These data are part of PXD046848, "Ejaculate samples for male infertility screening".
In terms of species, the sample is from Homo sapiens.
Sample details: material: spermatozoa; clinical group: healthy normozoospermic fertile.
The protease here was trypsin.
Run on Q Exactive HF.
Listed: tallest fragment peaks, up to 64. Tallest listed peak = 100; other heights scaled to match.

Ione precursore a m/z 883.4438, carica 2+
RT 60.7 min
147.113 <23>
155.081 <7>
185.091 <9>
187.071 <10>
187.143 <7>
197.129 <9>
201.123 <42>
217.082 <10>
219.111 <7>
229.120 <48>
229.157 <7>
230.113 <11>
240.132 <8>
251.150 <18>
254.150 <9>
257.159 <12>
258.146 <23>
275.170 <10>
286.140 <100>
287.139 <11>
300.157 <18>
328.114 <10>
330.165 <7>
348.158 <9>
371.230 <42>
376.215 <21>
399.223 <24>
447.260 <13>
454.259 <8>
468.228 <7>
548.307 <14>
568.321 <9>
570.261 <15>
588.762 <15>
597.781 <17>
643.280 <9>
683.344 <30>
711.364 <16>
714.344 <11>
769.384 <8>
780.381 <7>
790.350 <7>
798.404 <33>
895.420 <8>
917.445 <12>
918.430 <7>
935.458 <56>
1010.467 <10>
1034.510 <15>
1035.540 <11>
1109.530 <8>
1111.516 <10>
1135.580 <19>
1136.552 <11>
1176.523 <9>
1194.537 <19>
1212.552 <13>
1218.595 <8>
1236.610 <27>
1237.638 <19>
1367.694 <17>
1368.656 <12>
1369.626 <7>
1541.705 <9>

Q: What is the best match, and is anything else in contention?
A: VEGLMTTVHSYTATQK
Confidence in the match: 0.99
Next best: nothing close

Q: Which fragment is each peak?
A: 147.113 y1, 187.071 internal-EG, 201.123 a2, 229.120 b2, 230.113 internal-TQ, 257.159 y2-H2O, 258.146 a3, 275.170 y2, 286.140 b3, 300.157 internal-EGL, 371.230 a4, 376.215 y3, 399.223 b4, 447.260 y4, 468.228 y8 2+, 548.307 y5, 711.364 y6, 714.344 b7-H2O, 769.384 y14 2+, 780.381 y7-H2O, 798.404 y7, 917.445 y8-H2O, 918.430 y8-NH3, 935.458 y8, 1034.510 y9, 1135.580 y10, 1218.595 b11, 1236.610 y11

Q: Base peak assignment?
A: m/z 286.140, ion b3, the first 3 residues (VEG), charge 1+.

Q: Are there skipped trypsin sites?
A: None present.

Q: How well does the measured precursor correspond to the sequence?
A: The theoretical m/z is 883.4431, which gives an error of +0.8 ppm.

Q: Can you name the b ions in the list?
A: b2, b3, b4 and b11.